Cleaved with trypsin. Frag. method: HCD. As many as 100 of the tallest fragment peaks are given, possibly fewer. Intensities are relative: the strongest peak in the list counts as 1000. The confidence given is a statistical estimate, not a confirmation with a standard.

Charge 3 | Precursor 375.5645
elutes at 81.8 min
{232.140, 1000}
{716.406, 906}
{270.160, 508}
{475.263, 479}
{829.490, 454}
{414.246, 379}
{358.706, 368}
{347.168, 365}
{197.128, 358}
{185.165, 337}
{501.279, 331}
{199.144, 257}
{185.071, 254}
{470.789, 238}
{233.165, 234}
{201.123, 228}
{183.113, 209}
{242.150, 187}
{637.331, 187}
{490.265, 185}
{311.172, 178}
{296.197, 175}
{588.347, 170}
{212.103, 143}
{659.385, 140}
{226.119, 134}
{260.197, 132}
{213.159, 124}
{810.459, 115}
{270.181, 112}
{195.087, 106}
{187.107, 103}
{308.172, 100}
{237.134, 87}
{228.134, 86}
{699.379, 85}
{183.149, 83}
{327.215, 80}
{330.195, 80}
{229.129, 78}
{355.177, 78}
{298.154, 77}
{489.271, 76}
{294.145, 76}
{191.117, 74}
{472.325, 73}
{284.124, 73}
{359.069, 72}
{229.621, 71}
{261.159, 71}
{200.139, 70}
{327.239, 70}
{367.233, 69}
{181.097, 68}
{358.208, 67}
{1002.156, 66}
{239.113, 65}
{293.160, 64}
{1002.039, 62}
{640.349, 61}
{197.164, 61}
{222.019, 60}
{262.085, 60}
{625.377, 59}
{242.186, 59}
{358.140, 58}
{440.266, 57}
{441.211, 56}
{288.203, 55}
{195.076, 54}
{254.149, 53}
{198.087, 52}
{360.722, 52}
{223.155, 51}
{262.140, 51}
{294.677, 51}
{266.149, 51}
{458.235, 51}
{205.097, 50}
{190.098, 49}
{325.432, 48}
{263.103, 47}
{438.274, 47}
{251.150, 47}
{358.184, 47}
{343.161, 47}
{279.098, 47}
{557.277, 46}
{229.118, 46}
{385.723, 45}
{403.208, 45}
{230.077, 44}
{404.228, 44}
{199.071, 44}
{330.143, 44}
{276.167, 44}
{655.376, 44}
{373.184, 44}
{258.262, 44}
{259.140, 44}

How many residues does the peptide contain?
The peptide is 11 residues long.

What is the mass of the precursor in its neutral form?
Mass (neutral) 1123.672 Da, computed as (m/z − 1.00728) × 3.

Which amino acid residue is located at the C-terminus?
Arginine, symbol R.

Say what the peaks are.
197.128 b2, 229.129 y4-H2O^2, 229.621 y4-NH3^2, 232.140 y2, 242.150 LGA internal, 270.181 VLG internal, 294.677 y5^2, 296.197 b3, 330.143 y3-NH3, 330.195 y6^2, 347.168 y3, 358.706 y7^2, 438.274 b9-H2O^2, 458.235 y4-NH3, 475.263 y4, 588.347 y5, 659.385 y6, 699.379 y7-NH3, 716.406 y7, 829.490 y8

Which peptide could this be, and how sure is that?
PVVLGAIKDGR (firm, 99%)

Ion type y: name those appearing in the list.
y2, y3, y4, y5, y6, y7 and y8.

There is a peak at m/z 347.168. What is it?
That's y3 at m/z 347.168, in other words the last 3 residues (DGR), charge 1+.

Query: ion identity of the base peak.
m/z: 232.140 | Ion: y2 | Description: the last 2 residues (GR), charge 1+

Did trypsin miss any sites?
1 skipped, after K8.